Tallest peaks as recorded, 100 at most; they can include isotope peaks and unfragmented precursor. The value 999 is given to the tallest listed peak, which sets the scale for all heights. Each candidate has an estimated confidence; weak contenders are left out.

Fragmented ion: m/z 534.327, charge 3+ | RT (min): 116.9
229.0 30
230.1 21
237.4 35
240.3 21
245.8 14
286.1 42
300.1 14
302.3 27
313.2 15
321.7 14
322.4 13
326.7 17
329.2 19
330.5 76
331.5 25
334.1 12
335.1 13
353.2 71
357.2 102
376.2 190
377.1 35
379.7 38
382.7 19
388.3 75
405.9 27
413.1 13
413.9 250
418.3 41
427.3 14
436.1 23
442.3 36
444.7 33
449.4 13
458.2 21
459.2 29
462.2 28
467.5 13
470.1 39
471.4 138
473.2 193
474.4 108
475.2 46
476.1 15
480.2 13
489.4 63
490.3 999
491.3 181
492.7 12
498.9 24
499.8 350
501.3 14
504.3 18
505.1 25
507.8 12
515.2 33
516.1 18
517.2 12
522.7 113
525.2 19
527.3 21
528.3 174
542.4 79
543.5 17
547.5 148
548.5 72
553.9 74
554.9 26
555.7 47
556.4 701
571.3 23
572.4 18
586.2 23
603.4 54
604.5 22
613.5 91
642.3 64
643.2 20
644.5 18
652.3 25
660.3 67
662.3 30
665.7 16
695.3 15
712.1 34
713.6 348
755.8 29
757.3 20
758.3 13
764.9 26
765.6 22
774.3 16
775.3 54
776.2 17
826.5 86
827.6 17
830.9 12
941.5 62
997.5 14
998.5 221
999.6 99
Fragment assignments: [(376.2, "y1"), (490.3, "y2"), (603.4, "y3"), (660.3, "y4"), (388.3, "y5(2+)"), (444.7, "y6(2+)"), (442.3, "b2"), (571.3, "b3"), (713.6, "b5"), (357.2, "b5(2+)"), (826.5, "b6"), (413.9, "b6(2+)"), (941.5, "b7"), (998.5, "b8"), (499.8, "b8(2+)"), (556.4, "b9(2+)"), (613.5, "b10(2+)"), (473.2, "y2-NH3"), (547.5, "b9-H2O(2+)"), (471.4, "b7(2+) or y7-H2O(2+)"), (528.3, "p-H2O(3+)"), (377.1, "y1 iso1"), (491.3, "y2 iso1"), (604.5, "y3 iso1"), (827.6, "b6 iso1"), (999.6, "b8 iso1")]
Sequences that fit:
1) [TMT6plex]-LVEAALDGINK[TMT6plex] - 99%
PTMs: a TMT 6/10/11-plex tag on the N-terminus and a TMT 6/10/11-plex tag on K11
Elemental formula: C66[13C]8H127N15[15N]2O21
Bonds covered: 8 of 10
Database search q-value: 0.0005
Measured neutral mass: 1599.959 Da

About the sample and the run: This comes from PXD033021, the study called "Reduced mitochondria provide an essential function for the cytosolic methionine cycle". The sample derives from Paratrimastix pyriformis. Recorded for this sample: material: cells; tmt channels: differential centrifugation subcellular fractions (LOPIT). Proteolytic enzyme: trypsin. Spectra from Orbitrap Fusion, fragmentation method CID. Fragment tolerance: 0.5 m/z.